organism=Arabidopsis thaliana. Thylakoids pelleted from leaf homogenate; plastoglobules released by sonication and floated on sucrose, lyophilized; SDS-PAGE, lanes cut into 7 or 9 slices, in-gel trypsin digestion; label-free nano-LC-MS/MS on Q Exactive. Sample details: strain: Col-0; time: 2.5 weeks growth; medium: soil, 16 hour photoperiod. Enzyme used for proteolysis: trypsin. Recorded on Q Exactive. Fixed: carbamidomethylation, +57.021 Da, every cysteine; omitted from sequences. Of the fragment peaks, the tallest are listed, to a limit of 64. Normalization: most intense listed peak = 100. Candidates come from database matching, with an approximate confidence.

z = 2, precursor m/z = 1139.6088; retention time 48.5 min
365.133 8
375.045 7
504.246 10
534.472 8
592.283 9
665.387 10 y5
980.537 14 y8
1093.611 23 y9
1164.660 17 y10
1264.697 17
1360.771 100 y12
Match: VALFNSDGNPVAILSDIEIYK, very likely
Mods: none | Monoisotopic mass: 2277.1893 Da | Mass error: +6.0 ppm | Share of listed intensity explained: 74% | Cleavages seen: 5 of 20 | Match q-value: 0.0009 | From protein: ATP sulfurylase 1, chloroplastic (APS1, Q9LIK9) | Residues whose order the peaks leave open: V1-N9, P10-V11, L14-D16, I17-K21